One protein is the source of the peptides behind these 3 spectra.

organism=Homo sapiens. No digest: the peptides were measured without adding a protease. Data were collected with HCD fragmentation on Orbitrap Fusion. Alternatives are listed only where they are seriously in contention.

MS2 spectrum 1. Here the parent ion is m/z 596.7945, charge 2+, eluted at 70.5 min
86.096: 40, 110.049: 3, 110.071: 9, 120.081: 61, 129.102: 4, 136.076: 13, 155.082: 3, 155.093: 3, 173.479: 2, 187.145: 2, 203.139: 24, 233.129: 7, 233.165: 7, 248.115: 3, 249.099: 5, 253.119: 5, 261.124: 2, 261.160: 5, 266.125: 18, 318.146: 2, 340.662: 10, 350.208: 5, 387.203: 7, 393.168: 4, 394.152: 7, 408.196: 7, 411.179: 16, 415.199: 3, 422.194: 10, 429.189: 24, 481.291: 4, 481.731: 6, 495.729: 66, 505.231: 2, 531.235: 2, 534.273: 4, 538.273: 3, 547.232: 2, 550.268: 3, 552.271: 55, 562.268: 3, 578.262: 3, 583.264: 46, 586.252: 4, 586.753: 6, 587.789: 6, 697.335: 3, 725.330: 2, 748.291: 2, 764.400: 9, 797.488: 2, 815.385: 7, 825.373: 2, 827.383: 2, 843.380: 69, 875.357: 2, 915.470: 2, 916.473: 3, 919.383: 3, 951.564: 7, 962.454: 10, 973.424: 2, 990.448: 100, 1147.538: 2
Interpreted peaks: y2+ +LA = 203.14; y3+ +F = 350.21; y7+ = 764.40; b2+ +HQ = 266.13; b3+ +Y = 429.19; b5+ +PG = 583.26; b6++ +P = 340.66; b7+ +Y = 843.38; b7++ = 422.19; b8+ +F = 990.45; b8++ = 495.73; b9++ +L = 552.27; b2-H2O+ = 248.12; b2-NH3+ = 249.10; b3-H2O+ = 411.18; b7-H2O+ = 825.37; b8-NH3+ = 973.42; a7+ = 815.39; a8+ = 962.45; parent-H2O++ = 587.79; int(PG) = 155.08; int(YP-CO) = 233.13; int(FL-CO) = 233.17; int(YP) = 261.12; int(FL) = 261.16; int(YPG) = 318.15; int(PYF) = 408.20; int(YPGP) = 415.20; int(PGPYF) = 562.27; imm(L/I) = 86.10; imm(H) = 110.07; imm(F) = 120.08; imm(Y) = 136.08
What it could be:
- HQYPGPYFLA	0.99

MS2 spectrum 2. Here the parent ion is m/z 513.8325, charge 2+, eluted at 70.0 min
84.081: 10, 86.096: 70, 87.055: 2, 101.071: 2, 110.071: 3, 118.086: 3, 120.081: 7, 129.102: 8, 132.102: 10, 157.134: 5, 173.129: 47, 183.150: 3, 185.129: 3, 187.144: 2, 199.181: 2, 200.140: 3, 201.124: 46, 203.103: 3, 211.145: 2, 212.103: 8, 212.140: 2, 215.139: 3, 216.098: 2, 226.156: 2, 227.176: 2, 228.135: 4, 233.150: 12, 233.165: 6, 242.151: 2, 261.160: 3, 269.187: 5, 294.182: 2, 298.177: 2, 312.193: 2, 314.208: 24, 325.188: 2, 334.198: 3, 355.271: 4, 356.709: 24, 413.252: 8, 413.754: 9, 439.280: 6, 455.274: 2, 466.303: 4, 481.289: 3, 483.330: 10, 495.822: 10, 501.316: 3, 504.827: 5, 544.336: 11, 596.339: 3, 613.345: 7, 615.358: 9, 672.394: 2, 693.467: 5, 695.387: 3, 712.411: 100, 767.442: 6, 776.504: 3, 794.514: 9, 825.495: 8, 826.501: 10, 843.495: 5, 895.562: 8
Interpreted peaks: y1+ +L = 132.10; y2+ +T = 233.15; y3+ +T = 334.20; y5+ +PL = 544.34; y6+ +Q = 672.39; b3+ +KLI = 355.27; b4+ +Q = 483.33; b6+ +PL = 693.47; b7+ +T = 794.51; b8+ +T = 895.56; y2-H2O+ = 215.14; b4-NH3+ = 466.30; b4-H2O++ = 233.17; b7-H2O+ = 776.50; b8-H2O++ = 439.28; parent-H2O++ = 504.83; int(PLT-H2O) = 294.18; int(PLT) = 312.19; imm(K-NH3) = 84.08; imm(L/I) = 86.10; imm(Q) = 101.07
What it could be:
- KLIQPLTTL	0.99
Probably mixed in: SLIPNLRNV [z=2] - y1+ = 118.09; b2+ = 201.12; b3+ = 314.21; y4+ = 501.32; y5+ = 615.36; y6+ = 712.41; y7+ = 825.50

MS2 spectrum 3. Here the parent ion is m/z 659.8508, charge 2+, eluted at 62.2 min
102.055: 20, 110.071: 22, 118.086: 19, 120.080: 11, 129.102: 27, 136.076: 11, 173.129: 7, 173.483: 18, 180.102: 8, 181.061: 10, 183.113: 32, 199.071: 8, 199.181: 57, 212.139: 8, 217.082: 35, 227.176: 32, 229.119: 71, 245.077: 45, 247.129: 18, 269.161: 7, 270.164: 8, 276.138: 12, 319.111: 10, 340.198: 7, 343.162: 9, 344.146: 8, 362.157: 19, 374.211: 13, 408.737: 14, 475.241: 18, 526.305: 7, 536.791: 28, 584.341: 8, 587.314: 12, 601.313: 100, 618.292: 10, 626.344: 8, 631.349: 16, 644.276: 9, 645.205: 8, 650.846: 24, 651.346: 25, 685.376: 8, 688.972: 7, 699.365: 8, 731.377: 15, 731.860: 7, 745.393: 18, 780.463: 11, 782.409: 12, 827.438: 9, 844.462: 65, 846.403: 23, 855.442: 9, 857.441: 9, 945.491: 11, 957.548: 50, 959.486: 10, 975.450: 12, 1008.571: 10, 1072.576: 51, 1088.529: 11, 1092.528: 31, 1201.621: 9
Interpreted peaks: y1+ +V = 118.09; y2+ +E = 247.13; y3+ +D = 362.16; y4+ +L = 475.24; y8+ = 945.49; y9+ +M(ox) = 1092.53; b2+ +IL = 227.18; b3+ +M(ox) = 374.21; b5+ +KE = 631.35; b6+ +N = 745.39; b7+ +V = 844.46; b8+ +L = 957.55; b9+ +D = 1072.58; b9++ = 536.79; b10+ +E = 1201.62; b10++ = 601.31; y2-H2O+ = 229.12; y3-H2O+ = 344.15; b7-CH4SO+ = 780.46; b7-NH3+ = 827.44; b9-CH4SO+ = 1008.57; a2+ = 199.18; parent-H2O++ = 650.85; int(DE-CO) = 217.08; int(DE) = 245.08; int(M(ox)K) = 276.14; int(ENV) = 343.16; imm(E) = 102.06; parent-H2O++ isotope = 651.35
What it could be:
- ILM(ox)KENVLDEV	0.99

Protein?
Sterile alpha motif domain-containing protein 9-like (SAMD9L, Q8IVG5).